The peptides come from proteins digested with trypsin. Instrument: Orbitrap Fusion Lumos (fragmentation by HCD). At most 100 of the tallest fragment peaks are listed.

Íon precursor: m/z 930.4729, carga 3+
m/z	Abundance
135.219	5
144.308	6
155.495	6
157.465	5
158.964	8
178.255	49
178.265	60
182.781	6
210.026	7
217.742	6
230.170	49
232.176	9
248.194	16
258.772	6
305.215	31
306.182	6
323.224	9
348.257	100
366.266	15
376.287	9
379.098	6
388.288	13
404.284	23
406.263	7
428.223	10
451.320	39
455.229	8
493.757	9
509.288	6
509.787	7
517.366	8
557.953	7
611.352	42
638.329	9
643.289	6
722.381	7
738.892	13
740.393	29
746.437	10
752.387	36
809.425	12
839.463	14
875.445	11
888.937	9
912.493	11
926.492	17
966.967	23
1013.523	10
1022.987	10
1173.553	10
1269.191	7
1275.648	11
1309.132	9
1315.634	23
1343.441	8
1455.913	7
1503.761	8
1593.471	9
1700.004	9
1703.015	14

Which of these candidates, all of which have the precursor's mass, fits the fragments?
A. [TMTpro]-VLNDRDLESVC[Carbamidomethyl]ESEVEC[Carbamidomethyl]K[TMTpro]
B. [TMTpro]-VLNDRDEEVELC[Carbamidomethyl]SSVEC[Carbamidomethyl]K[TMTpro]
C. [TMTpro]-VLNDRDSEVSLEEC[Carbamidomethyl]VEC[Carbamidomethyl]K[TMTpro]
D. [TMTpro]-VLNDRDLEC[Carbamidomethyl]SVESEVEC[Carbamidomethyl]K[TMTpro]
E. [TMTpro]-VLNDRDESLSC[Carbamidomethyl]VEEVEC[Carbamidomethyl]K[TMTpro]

B, sequence [TMTpro]-VLNDRDEEVELC[Carbamidomethyl]SSVEC[Carbamidomethyl]K[TMTpro]. How many b and y ions match? 9 for A, 17 for B, 9 for C, 9 for D and 9 for E.

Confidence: secure, 99%
Marked peaks:
m/z 305.215: cleaved tag
m/z 306.182: y2²⁺
m/z 376.287: a1
m/z 404.284: b1
m/z 451.320: y1
m/z 509.288: b6²⁺
m/z 509.787: b6²⁺+i
m/z 517.366: b2
m/z 611.352: y2
m/z 638.329: b8²⁺
m/z 722.381: y3-H2O
m/z 740.393: y3
m/z 746.437: b4
m/z 752.387: b10²⁺
m/z 839.463: y4
m/z 888.937: b12²⁺
m/z 926.492: y5
m/z 966.967: b14-H2O²⁺
m/z 1013.523: y6
m/z 1173.553: y7
m/z 1275.648: b8
m/z 1503.761: b10